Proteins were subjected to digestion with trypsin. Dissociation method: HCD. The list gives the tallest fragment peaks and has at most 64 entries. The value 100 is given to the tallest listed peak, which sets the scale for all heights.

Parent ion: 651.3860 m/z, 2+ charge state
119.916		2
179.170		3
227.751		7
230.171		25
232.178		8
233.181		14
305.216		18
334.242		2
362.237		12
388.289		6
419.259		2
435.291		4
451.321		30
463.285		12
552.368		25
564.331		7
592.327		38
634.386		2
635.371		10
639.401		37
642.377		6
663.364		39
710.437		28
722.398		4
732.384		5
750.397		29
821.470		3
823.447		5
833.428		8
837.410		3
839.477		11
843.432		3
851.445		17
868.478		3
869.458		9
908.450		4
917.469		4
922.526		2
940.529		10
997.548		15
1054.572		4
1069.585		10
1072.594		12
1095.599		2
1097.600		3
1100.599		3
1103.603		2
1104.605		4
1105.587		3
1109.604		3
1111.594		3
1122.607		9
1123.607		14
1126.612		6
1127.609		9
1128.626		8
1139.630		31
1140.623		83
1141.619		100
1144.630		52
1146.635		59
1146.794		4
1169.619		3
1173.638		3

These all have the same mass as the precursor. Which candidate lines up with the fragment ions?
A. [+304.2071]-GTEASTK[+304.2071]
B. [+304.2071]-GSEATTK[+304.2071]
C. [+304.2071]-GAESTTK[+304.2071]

It is A, [+304.2071]-GTEASTK[+304.2071].

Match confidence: very strong, 99%
Peaks accounted for: [(305.22, "whole tag"), (334.24, "a1"), (362.24, "b1"), (435.29, "a2"), (451.32, "y1"), (463.29, "b2"), (552.37, "y2"), (564.33, "a3"), (592.33, "b3"), (635.37, "a4"), (639.40, "y3"), (642.38, "prec-H2O(2+)"), (663.36, "b4"), (710.44, "y4"), (722.40, "a5"), (732.38, "b5-H2O"), (750.40, "b5"), (821.47, "y5-H2O"), (823.45, "a6"), (833.43, "b6-H2O"), (839.48, "y5"), (851.45, "b6"), (922.53, "y6-H2O"), (940.53, "y6")]